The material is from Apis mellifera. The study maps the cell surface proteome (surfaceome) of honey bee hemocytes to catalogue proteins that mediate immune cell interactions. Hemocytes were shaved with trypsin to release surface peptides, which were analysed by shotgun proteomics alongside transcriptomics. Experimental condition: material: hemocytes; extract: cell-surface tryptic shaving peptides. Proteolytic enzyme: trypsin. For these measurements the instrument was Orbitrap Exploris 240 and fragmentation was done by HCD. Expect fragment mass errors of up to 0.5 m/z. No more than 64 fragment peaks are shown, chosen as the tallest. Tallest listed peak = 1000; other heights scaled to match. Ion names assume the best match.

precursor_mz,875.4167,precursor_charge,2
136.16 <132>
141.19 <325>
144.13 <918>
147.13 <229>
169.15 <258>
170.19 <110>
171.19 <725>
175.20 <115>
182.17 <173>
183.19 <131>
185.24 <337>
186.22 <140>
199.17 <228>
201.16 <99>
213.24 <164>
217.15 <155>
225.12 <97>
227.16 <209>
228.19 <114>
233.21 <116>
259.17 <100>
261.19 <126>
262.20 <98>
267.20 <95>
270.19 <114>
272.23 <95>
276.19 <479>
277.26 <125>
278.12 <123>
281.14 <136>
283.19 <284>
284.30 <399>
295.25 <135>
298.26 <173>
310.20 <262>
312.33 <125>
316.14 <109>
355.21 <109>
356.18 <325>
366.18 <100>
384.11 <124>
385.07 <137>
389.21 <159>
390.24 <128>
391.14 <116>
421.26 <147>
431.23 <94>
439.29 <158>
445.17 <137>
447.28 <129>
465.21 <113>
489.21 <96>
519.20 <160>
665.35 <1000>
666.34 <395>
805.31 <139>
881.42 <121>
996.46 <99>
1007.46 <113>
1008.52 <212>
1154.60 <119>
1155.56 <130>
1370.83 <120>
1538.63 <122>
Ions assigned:
175.20: y1
276.19: y2
805.31: y7
1007.46: y9
1154.60: y10
213.24: b2
310.20: b3
259.17: y2-NH3
431.23: y4-NH3
1155.56: b11-H2O
185.24: a2
Plausible peptides:
1) VIPANTFSDVEEGDTR (prob. 90%)
Modified residues: none; Precursor mass error: -1.6 ppm; Bonds covered: 7 of 15; From protein: Dystroglycan 1 (LOC408826, A0A7M7L4E2); Protein's organism: Apis mellifera; Specificity: one end was not made by the enzyme; Order taken from the database: V1-I2, A4-T6, S8-D9, V10-D14